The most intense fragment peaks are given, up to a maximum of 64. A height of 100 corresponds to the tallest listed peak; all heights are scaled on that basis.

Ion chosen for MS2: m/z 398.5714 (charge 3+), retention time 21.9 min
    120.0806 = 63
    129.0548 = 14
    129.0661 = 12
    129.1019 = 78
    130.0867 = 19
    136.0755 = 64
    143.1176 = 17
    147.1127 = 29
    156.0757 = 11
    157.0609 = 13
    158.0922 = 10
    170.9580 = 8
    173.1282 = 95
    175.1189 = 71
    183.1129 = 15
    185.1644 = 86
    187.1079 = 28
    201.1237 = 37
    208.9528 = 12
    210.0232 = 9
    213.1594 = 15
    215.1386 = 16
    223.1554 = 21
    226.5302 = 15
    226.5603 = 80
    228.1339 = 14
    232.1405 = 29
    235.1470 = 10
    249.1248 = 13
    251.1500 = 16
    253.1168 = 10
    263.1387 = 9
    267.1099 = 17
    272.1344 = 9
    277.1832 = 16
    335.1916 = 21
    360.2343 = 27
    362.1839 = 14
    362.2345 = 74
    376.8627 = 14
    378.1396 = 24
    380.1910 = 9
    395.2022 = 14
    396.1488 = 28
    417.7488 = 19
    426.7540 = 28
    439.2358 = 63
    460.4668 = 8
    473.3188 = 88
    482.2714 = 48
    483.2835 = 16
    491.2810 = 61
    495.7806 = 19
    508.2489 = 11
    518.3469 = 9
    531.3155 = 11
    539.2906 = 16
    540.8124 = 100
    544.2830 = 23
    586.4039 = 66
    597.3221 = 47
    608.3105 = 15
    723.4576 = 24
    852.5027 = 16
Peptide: IVEEHILKGR
Confidence: 50%
Other contenders: IVEEHLLKGR, 50%
Annotated peaks (top candidate): 158.09 [y1-NH3]; 175.12 [y1]; 185.16 [a2]; 213.16 [b2]; 223.16 [internal-HI-CO]; 232.14 [y2]; 251.15 [internal-HI]; 267.11 [internal-EH]; 360.23 [y3]; 362.18 [internal-EHI-H2O]; 362.23 [y6++]; 378.14 [internal-EEH-H2O]; 380.19 [internal-EHI]; 396.15 [internal-EEH]; 417.75 [y7-H2O++]; 426.75 [y7++]; 473.32 [y4]; 482.27 [y8-H2O++]; 491.28 [y8++]; 540.81 [y9++]; 586.40 [y5]; 608.31 [b5]; 723.46 [y6]; 852.50 [y7]

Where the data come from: Taxonomy: Fervidobacterium changbaicum. Sample conditions: strain: CBS-1; genome: CP026721. Proteins were cut into peptides with trypsin. Which instrument? Orbitrap Exploris 480.